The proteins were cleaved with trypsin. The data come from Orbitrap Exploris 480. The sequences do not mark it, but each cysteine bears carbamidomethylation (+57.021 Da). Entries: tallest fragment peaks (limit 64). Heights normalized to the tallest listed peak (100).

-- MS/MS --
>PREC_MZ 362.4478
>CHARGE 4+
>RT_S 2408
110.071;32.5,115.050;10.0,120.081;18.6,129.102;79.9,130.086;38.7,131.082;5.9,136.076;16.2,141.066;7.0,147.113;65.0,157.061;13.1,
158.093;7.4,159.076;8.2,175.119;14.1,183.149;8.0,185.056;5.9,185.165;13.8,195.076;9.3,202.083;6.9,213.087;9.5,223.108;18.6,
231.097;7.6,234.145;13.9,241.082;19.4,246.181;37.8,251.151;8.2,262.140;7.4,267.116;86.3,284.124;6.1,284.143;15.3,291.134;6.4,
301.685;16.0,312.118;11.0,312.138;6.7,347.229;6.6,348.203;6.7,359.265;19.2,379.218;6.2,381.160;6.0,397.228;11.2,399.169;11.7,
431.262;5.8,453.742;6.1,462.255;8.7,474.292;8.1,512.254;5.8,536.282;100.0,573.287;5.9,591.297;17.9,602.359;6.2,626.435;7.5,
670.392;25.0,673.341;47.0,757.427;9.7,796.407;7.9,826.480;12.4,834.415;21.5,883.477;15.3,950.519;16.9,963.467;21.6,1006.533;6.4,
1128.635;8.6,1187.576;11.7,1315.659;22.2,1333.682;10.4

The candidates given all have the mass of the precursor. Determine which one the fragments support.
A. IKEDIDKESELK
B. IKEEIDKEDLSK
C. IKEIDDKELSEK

B: IKEEIDKEDLSK. Totals of matched b and y ions: 3 for A, 7 for B and 3 for C.

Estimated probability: 99%
Fragment assignments:
147.113,y(1)
234.145,y(2)
347.229,y(3)
462.255,y(4)
591.297,y(5)
834.415,y(7)
1333.682,y(11)
129.102,y(1)-18
130.086,y(1)-17
573.287,y(5)-18
1187.576,y(10)-18